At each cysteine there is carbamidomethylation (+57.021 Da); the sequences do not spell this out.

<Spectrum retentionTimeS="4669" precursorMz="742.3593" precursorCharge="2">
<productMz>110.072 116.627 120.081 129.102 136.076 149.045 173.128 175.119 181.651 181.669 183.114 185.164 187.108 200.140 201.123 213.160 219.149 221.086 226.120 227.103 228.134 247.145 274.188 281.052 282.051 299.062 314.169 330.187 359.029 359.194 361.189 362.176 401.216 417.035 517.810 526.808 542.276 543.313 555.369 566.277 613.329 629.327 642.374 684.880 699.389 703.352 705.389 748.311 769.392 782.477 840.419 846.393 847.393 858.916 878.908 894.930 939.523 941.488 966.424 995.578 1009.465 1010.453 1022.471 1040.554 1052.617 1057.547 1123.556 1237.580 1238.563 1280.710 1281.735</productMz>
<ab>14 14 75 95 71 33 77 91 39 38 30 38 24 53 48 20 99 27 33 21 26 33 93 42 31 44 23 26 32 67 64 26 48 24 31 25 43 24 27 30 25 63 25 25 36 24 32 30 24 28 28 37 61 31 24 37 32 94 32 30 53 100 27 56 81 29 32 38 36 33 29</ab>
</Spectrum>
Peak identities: 175.119 y1 +R; 274.188 y2 +V; 748.311 y6; 847.393 y7 +V; 1010.453 y8 +Y; 1237.580 y10 +NI; 247.145 b2 +FV; 361.189 b3 +N; 219.149 a2; 120.081 Imm-F; 136.076 Imm-Y
Best hit: FVNIYVN[Deamidated]DEDVR (confidence 80%); else FVN[Deamidated]IYVNDEDVR (confidence 10%)
The fragments leave the site open.
Species: Mycobacterium tuberculosis

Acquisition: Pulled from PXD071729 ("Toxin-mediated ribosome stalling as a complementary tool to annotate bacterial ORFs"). The sample was taken from Mycobacterium tuberculosis H37Rv. Peptides were generated by digestion with trypsin. Recorded on Orbitrap Eclipse.